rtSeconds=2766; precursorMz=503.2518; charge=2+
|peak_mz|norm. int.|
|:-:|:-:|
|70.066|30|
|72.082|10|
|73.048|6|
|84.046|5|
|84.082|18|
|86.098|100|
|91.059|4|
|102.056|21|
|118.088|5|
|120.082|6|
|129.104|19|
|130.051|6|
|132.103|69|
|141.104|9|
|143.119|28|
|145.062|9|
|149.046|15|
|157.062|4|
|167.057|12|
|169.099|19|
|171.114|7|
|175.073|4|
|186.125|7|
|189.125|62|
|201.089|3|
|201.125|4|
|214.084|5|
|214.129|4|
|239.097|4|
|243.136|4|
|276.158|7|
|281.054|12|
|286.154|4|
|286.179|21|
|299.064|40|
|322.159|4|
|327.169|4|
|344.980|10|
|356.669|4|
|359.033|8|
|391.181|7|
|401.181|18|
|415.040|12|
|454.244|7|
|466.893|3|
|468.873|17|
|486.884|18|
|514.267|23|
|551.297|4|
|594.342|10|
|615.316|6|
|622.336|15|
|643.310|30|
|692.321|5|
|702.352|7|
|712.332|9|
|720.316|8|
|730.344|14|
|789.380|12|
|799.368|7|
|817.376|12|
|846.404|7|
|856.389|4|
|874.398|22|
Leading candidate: REDLESSGL, firm
Molecular formula: C40H68N12O18 | Mass error: +11.5 ppm | Matched intensity: 53% | Protein match: Jupiter microtubule associated homolog 1 (JPT1, Q9UK76) | Residues: 74-82 | Measured neutral mass: 1004.489 Da | Stretches of unproven order: R1-E2
Fragment annotation: imm E-H2O (84.05) | imm L/I (86.10) | imm E (102.06) | y1 (132.10) | internal SG (145.06) | internal SS-H2O (157.06) | y2-H2O (171.11) | internal SS (175.07) | y2 (189.13) | internal LE (243.14) | y3 (276.16) | b2 (286.15) | b5++ (322.16) | b6-H2O++ (356.67) | b3 (401.18) | b4 (514.27) | a5 (615.32) | b5 (643.31) | a6 (702.35) | b6-H2O (712.33) | b6 (730.34) | a7 (789.38) | b7-H2O (799.37) | b7 (817.38) | a8 (846.40) | b8-H2O (856.39) | b8 (874.40)

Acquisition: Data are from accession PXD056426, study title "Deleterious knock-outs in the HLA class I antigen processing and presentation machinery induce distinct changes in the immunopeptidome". The sample derives from Homo sapiens. Conditions of this sample: strain: HAP1; material: cultured cells; extract: HLA class I immunopeptides (W6/32 immunoprecipitation). There was no protease digestion in this experiment. Run on Q Exactive HF, fragmented with HCD.